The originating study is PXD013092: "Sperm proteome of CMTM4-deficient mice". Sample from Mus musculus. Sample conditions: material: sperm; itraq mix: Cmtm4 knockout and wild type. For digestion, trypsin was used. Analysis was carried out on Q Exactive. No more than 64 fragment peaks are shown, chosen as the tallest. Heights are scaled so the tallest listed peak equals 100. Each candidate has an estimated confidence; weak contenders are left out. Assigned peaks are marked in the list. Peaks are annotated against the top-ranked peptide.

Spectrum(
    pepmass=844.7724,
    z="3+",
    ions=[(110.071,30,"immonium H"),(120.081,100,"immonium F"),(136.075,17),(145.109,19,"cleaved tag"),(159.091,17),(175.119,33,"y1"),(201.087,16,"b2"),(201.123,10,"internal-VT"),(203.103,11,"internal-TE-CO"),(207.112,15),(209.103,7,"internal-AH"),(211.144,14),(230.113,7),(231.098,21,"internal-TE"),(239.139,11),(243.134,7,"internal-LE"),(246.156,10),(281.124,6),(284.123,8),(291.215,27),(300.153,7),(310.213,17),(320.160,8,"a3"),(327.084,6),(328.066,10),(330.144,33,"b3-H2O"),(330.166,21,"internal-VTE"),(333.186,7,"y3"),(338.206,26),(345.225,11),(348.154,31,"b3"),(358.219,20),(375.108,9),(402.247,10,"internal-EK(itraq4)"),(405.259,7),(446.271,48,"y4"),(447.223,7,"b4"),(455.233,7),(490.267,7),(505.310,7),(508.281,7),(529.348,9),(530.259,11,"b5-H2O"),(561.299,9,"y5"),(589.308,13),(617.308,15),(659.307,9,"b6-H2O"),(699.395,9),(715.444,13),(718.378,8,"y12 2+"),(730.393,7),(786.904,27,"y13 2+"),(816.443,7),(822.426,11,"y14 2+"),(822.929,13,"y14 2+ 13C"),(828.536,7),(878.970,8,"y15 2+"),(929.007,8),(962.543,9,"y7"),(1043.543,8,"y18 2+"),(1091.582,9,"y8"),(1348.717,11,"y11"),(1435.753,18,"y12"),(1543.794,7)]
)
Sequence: (ac)-ASFVTEVLAHSGSLEK(itraq4)EDLGTR
P(correct): 0.99
Next best: none found
Modifications: acetylation on the N-terminus and an iTRAQ 4-plex tag on K16
Precursor mass error: -1.4 ppm
Matched intensity: 61%
Bonds covered: 14 of 21
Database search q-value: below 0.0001
From protein: Centromere/kinetochore protein zw10 homolog (Zw10, O54692)
Position in protein: 2-23
Neutral mass: 2531.295 Da